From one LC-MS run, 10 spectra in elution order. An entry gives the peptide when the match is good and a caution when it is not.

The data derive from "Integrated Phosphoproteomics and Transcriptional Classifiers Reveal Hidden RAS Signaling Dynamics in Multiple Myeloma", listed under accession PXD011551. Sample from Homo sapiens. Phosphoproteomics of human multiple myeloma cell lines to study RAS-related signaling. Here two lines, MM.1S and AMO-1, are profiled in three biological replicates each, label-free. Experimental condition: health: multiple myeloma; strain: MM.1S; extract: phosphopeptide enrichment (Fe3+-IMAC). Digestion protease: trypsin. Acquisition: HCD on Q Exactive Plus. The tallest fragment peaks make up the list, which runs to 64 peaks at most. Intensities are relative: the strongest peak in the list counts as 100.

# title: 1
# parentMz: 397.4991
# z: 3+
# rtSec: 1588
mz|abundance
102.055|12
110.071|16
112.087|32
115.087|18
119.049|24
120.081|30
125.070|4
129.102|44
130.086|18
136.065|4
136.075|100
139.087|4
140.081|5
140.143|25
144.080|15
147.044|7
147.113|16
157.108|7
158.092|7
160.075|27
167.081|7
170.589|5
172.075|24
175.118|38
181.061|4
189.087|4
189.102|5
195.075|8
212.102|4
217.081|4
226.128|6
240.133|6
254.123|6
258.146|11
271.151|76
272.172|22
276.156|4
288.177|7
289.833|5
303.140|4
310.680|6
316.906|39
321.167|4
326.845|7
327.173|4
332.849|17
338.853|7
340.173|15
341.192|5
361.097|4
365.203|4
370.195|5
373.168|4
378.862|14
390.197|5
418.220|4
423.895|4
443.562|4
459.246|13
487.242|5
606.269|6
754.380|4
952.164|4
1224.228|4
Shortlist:
1) RNS(ph)FSENEK - almost certain, 98%
Chemical formula: C45H72N15O21P | Error: -0.8 ppm | Matched intensity: 34% | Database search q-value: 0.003 | Taxon: Homo sapiens | Neutral mass: 1189.475 Da
Peak identities: imm. E at 102.055 | imm. R-NH3 at 112.087 | imm. F at 120.081 | y(1)-H2O at 129.102 | y(1)-NH3 at 130.086 | y(1) at 147.113 | b(3)-H3PO4^2 at 170.589 | b(2)-NH3 at 254.123 | y(2)-H2O at 258.146 | b(2) at 271.151 | y(2) at 276.156 | b(3)-H3PO4 at 340.173 | y(3)-NH3 at 373.168 | y(3) at 390.197 | b(4)-H3PO4 at 487.242 | y(5) at 606.269

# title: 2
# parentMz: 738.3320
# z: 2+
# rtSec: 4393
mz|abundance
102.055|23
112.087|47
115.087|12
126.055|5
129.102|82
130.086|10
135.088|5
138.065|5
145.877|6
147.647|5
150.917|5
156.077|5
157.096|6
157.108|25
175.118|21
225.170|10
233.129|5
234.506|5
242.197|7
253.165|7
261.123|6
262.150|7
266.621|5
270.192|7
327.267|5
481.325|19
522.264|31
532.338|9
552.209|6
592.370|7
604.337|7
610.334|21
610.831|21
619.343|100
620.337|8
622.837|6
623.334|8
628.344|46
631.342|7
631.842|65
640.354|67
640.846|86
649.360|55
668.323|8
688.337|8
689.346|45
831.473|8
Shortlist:
1) RLPRS(ph)PS(ph)PYSR - highly likely, 90%
Chemical formula: C57H96N20O22P2 | Error: +0.8 ppm | Matched intensity: 22% | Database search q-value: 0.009 | Taxon: Homo sapiens | Neutral mass: 1474.649 Da
Peak identities: imm. R-NH3 at 112.087 | y(1)-H2O at 157.108 | y(1) at 175.118 | a(2) at 242.197 | b(2)-NH3 at 253.165 | y(2) at 262.150 | b(2) at 270.192 | y(4) at 522.264 | b(5)-H3PO4 at 592.370 | y(6)-H3PO4 at 688.337 | precursor-H3PO4^2 at 689.346

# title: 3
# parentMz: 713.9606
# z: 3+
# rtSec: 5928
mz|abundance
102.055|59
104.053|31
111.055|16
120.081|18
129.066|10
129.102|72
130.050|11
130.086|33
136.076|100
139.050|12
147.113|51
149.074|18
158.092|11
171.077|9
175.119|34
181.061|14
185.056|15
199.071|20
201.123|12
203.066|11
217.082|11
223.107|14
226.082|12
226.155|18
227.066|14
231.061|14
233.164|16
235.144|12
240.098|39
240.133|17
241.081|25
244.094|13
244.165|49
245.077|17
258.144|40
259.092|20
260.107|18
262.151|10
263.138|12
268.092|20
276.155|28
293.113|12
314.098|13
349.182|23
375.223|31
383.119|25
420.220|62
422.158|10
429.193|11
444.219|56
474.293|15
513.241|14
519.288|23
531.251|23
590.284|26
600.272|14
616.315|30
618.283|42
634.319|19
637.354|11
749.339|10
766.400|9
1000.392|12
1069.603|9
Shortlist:
1) RTADSSSS(ph)EDEEEYVVEK - about even, 60%
2) RTADSSS(ph)SEDEEEYVVEK - less likely, 35%
Taxon: Homo sapiens | Neutral mass: 2138.860 Da
Peak identities (top candidate): imm. E at 102.055 | y(1)-H2O at 129.102 | y(1)-NH3 at 130.086 | imm. Y at 136.076 | y(1) at 147.113 | y(2)-H2O at 258.144 | y(2) at 276.155 | y(3) at 375.223 | internal-EEY at 422.158 | b(4) at 444.219 | y(4) at 474.293 | b(5)-H2O at 513.241 | b(5) at 531.251 | a(6) at 590.284 | b(6)-H2O at 600.272 | b(6) at 618.283 | y(5) at 637.354 | y(6) at 766.400

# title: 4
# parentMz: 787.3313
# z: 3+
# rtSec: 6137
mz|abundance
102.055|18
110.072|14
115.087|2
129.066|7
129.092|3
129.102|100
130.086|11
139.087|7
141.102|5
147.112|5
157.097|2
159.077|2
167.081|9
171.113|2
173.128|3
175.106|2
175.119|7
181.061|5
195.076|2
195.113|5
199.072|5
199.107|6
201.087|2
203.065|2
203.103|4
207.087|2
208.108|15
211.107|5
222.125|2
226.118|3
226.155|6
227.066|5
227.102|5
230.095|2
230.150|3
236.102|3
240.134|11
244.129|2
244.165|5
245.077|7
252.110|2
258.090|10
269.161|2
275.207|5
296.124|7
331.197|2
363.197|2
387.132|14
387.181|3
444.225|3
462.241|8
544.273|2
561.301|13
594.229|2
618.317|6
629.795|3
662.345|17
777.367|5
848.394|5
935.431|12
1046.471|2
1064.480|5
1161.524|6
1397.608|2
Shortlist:
1) TTKMPC(cam)ESS(ph)PPESADTPTSTR - more likely than not, 75%
2) TTKMPC(cam)ES(ph)SPPESADTPTSTR - less likely, 20%
Taxon: Homo sapiens | Neutral mass: 2358.972 Da
Peak identities (top candidate): imm. E at 102.055 | b(3)-H2O^2 at 157.097 | a(2) at 175.106 | y(1) at 175.119 | b(2) at 203.103 | b(3) at 331.197 | y(3) at 363.197 | internal-PC(cam)E at 387.132 | b(4)-H2O at 444.225 | b(4) at 462.241 | y(5)-NH3 at 544.273 | y(5) at 561.301 | y(12)^2 at 629.795 | y(6) at 662.345 | y(7) at 777.367 | y(8) at 848.394 | y(9) at 935.431 | y(10)-H2O at 1046.471 | y(10) at 1064.480 | y(11) at 1161.524

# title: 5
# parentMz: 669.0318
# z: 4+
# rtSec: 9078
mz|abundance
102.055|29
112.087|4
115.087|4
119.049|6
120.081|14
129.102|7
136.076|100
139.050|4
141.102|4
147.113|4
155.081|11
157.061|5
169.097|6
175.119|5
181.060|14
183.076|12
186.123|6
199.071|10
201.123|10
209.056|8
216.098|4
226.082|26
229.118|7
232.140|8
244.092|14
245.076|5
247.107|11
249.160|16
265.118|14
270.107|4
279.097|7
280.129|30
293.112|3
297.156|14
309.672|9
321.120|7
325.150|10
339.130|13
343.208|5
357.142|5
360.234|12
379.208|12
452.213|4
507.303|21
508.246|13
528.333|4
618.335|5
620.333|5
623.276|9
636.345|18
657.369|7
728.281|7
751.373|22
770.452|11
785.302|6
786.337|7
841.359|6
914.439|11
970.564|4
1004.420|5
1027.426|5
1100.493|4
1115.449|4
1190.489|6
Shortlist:
1) ENVEYIEREES(ph)DGEYDEFGRK - about even, 50%
2) ENVEY(ph)IEREESDGEYDEFGRK - less likely, 35%
Taxon: Homo sapiens | Neutral mass: 2672.098 Da
Peak identities (top candidate): a(1) at 102.055 | imm. R-NH3 at 112.087 | imm. F at 120.081 | y(1)-H2O at 129.102 | imm. Y at 136.076 | y(1) at 147.113 | internal-VE-CO at 201.123 | a(2) at 216.098 | b(2)-H2O at 226.082 | internal-VE at 229.118 | b(2) at 244.092 | internal-DE at 245.076 | internal-EY-CO at 265.118 | internal-YD at 279.097 | internal-EY at 293.112 | y(5)-H2O^2 at 309.672 | b(3)-H2O at 325.150 | y(3)-NH3 at 343.208 | y(3) at 360.234 | y(4) at 507.303 | b(8)-H2O^2 at 508.246 | y(5)-H2O at 618.335 | y(5) at 636.345 | y(6) at 751.373 | y(7) at 914.439 | y(9) at 1100.493

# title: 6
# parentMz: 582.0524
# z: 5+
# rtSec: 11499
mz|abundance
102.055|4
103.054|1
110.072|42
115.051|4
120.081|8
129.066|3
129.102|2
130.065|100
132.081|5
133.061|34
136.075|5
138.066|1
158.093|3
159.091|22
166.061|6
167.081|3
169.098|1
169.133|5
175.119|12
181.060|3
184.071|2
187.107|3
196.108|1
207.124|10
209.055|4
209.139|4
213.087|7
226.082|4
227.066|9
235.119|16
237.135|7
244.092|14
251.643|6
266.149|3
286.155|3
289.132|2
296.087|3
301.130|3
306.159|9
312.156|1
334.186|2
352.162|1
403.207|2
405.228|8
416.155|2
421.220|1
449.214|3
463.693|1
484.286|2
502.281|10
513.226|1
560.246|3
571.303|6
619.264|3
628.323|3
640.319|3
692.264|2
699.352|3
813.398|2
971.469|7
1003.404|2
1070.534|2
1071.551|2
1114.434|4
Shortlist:
1) DQEPDVHYDFEPHVSANAWS(ph)PVMR - highly likely, 90%
Chemical formula: C125H177N34O43PS | Error: +3.1 ppm | Matched intensity: 39% | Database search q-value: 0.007 | Taxon: Homo sapiens | Neutral mass: 2905.226 Da
Peak identities: imm. E at 102.055 | imm. H at 110.072 | imm. F at 120.081 | imm. Y at 136.075 | y(1)-NH3 at 158.093 | imm. W at 159.091 | y(1) at 175.119 | b(2)-H2O at 226.082 | b(2)-NH3 at 227.066 | b(2) at 244.092 | y(4)^2 at 251.643 | y(5)-H3PO4^2 at 286.155 | y(2)-NH3 at 289.132 | y(2) at 306.159 | internal-PDV at 312.156 | internal-PHV at 334.186 | internal-DVH at 352.162 | y(3) at 405.228 | internal-HYD at 416.155 | internal-PHVS at 421.220 | internal-PDVH at 449.214 | y(4) at 502.281 | y(5)-H3PO4 at 571.303

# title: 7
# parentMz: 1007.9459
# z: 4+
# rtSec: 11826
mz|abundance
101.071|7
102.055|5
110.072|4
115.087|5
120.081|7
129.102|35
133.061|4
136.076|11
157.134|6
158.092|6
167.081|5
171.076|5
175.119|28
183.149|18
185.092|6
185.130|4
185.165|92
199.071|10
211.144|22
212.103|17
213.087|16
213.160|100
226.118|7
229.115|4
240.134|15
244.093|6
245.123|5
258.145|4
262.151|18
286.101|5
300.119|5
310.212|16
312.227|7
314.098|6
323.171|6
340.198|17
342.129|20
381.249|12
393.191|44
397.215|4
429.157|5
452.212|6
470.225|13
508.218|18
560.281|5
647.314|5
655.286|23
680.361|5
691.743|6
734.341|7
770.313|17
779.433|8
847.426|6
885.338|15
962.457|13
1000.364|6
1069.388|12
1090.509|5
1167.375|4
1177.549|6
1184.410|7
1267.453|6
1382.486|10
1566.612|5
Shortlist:
1) LVVPNKGYSSLDQS(ph)PDEKPLVALDTDS(ph)DDDFDMSR - less likely, 35%
2) LVVPNKGYS(ph)SLDQSPDEKPLVALDTDS(ph)DDDFDMSR - less likely, 20%
3) LVVPNKGYSS(ph)LDQSPDEKPLVALDTDS(ph)DDDFDMSR - less likely, 15%
4) LVVPNKGY(ph)SSLDQSPDEKPLVALDTDS(ph)DDDFDMSR - less likely, 15%
Neutral mass: 4027.754 Da
Peak identities (top candidate): imm. Q at 101.071 | imm. E at 102.055 | imm. F at 120.081 | imm. Y at 136.076 | internal-AL-CO at 157.134 | y(1)-NH3 at 158.092 | y(1) at 175.119 | internal-PL-CO at 183.149 | internal-PD-CO at 185.092 | internal-AL at 185.130 | a(2) at 185.165 | internal-PL at 211.144 | internal-PN at 212.103 | internal-PD at 213.087 | b(2) at 213.160 | internal-EK-H2O at 240.134 | internal-DQ at 244.093 | y(2)-NH3 at 245.123 | internal-EK at 258.145 | y(2) at 262.151 | internal-PLV at 310.212 | b(3) at 312.227 | internal-PNK at 340.198 | internal-PDE at 342.129 | internal-PLVA at 381.249 | y(3) at 393.191 | internal-PDEK at 470.225 | y(4) at 508.218 | internal-PNKGY at 560.281 | internal-PNKGYS at 647.314 | y(5) at 655.286 | internal-PDEKPL at 680.361 | y(6) at 770.313 | y(7) at 885.338 | y(8) at 1000.364 | y(9)-H3PO4 at 1069.388 | y(9) at 1167.375 | y(10)-H3PO4 at 1184.410

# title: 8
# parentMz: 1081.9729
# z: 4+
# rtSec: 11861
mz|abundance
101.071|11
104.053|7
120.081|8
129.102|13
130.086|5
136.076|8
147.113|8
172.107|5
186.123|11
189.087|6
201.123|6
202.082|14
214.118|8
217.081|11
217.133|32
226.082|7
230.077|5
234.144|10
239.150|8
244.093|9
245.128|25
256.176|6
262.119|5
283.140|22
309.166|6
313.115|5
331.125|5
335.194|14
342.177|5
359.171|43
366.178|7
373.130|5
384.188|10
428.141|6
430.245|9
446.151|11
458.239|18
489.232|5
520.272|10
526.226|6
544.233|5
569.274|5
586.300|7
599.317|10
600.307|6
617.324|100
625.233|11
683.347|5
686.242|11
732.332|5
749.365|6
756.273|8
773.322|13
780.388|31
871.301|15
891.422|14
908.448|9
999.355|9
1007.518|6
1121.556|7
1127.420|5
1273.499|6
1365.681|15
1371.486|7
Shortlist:
1) VRS(ph)SDMDQQEDMISGVENSNVSENDIPFNVQYPGQTSK - about even, 50%
2) VRSS(ph)DMDQQEDMISGVENSNVSENDIPFNVQYPGQTSK - about even, 40%
Taxon: Homo sapiens | Neutral mass: 4323.862 Da
Peak identities (top candidate): imm. Q at 101.071 | imm. M at 104.053 | b(2)-NH3^2 at 120.081 | y(1)-H2O at 129.102 | y(1)-NH3 at 130.086 | imm. Y at 136.076 | y(1) at 147.113 | internal-NV-CO at 186.123 | internal-TS at 189.087 | internal-IS at 201.123 | internal-NS at 202.082 | internal-NV at 214.118 | internal-SE at 217.081 | internal-PF-CO at 217.133 | internal-ND at 230.077 | y(2) at 234.144 | b(2)-NH3 at 239.150 | internal-DQ at 244.093 | internal-PF at 245.128 | b(2) at 256.176 | internal-FN at 262.119 | internal-PGQ at 283.140 | y(6)^2 at 309.166 | internal-ENS-H2O at 313.115 | internal-ENS at 331.125 | y(3) at 335.194 | internal-NVQ at 342.177 | internal-PFN at 359.171 | internal-PGQT at 384.188 | internal-SEND at 446.151 | internal-PFNV at 458.239 | y(5) at 520.272 | internal-PFNVQ at 586.300 | y(6)-H2O at 599.317 | y(6) at 617.324 | b(5) at 625.233 | y(12)^2 at 683.347 | b(11)^2 at 686.242 | internal-PFNVQY at 749.365 | b(6) at 756.273 | b(7)-H3PO4 at 773.322 | y(7) at 780.388 | b(7) at 871.301 | y(8)-NH3 at 891.422 | y(8) at 908.448 | b(8) at 999.355 | y(9) at 1007.518 | y(10) at 1121.556 | b(9) at 1127.420 | b(11)-H3PO4 at 1273.499 | y(12) at 1365.681 | b(11) at 1371.486

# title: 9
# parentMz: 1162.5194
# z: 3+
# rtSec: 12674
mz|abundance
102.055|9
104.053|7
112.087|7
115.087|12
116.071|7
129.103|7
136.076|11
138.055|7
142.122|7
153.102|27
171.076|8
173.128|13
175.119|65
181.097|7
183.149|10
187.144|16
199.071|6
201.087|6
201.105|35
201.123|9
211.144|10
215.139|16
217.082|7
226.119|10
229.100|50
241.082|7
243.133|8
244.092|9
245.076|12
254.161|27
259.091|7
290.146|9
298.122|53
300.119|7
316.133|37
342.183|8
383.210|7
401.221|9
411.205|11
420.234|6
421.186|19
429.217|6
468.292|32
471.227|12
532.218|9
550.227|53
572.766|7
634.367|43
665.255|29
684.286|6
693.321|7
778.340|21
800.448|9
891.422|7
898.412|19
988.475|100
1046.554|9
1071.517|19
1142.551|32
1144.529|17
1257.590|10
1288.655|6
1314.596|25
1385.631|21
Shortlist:
1) LTPRPS(ph)PSPMIESTPMSIAGDAT(ph)PLLDEMDR - highly likely, 90%
2) LTPRPSPS(ph)PMIESTPMSIAGDAT(ph)PLLDEMDR - less likely, 5%
Chemical formula: C141H235N37O55P2S3 | Error: -0.1 ppm | Matched intensity: 82% | Taxon: Homo sapiens | Neutral mass: 3484.536 Da
Peak identities (top candidate): imm. E at 102.055 | imm. M at 104.053 | imm. R-NH3 at 112.087 | internal-SI-CO at 173.128 | y(1) at 175.119 | internal-PL-CO at 183.149 | a(2) at 187.144 | internal-ES-H2O at 199.071 | internal-PM-CO at 201.105 | internal-SI at 201.123 | internal-PL at 211.144 | b(2) at 215.139 | internal-ES at 217.082 | internal-PM at 229.100 | internal-IE at 243.133 | internal-AGD at 244.092 | internal-DE at 245.076 | internal-PR at 254.161 | y(2) at 290.146 | internal-SPM-H2O at 298.122 | internal-SPM at 316.133 | internal-PMI at 342.183 | y(3) at 421.186 | internal-SPMI at 429.217 | b(4) at 468.292 | internal-PMIE at 471.227 | y(4)-H2O at 532.218 | y(4) at 550.227 | b(10)^2 at 572.766 | b(6)-H3PO4 at 634.367 | y(5) at 665.255 | y(13)-H3PO4^2 at 693.321 | y(6) at 778.340 | y(7) at 891.422 | b(8)-H2O at 898.412 | y(8) at 988.475 | b(10)-H3PO4 at 1046.554 | y(9)-H3PO4 at 1071.517 | y(10)-H3PO4 at 1142.551 | b(10) at 1144.529 | y(12)-H3PO4 at 1314.596 | y(13)-H3PO4 at 1385.631

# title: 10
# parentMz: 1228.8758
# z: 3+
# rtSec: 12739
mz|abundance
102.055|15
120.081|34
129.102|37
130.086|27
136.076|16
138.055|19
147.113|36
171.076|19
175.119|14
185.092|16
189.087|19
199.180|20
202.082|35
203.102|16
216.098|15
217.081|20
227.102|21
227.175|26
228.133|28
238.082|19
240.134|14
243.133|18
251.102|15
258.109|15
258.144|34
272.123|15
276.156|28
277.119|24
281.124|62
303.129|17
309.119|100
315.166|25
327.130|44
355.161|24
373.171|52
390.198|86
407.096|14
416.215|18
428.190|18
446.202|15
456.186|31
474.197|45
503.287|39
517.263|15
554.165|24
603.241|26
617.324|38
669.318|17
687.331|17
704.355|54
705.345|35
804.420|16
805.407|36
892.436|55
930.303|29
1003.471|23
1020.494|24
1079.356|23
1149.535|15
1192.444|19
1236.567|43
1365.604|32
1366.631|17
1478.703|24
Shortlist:
1) EGS(ph)AFEDDDMLVSTTTSNLLLESEQSTSNLNEK - highly likely, 95%
Chemical formula: C148H239N38O67PS | Error: +3.7 ppm | Matched intensity: 71% | Taxon: Homo sapiens | Neutral mass: 3683.606 Da
Peak identities: a(1) at 102.055 | imm. F at 120.081 | y(1)-H2O at 129.102 | y(1)-NH3 at 130.086 | y(1) at 147.113 | internal-ST-H2O at 171.076 | internal-TT-H2O at 185.092 | internal-ST at 189.087 | internal-LL-CO at 199.180 | internal-SN at 202.082 | internal-TT at 203.102 | internal-QS at 216.098 | internal-ES at 217.081 | internal-LL at 227.175 | internal-NL at 228.133 | internal-LE at 243.133 | internal-EQ at 258.109 | y(2)-H2O at 258.144 | y(2) at 276.156 | internal-FE at 277.119 | internal-TSN at 303.129 | internal-SNL at 315.166 | b(4)-H3PO4 at 327.130 | y(3)-NH3 at 373.171 | y(3) at 390.198 | b(4)-H2O at 407.096 | internal-TSNL at 416.215 | b(5)-H3PO4 at 474.197 | y(4) at 503.287 | b(5)-H2O at 554.165 | b(6)-H3PO4 at 603.241 | y(5) at 617.324 | y(6)-NH3 at 687.331 | y(6) at 704.355 | y(7) at 805.407 | y(8) at 892.436 | y(9)-NH3 at 1003.471 | y(9) at 1020.494 | b(10)-H3PO4 at 1079.356 | y(10) at 1149.535 | b(11)-H3PO4 at 1192.444 | y(11) at 1236.567 | y(12) at 1365.604 | y(13) at 1478.703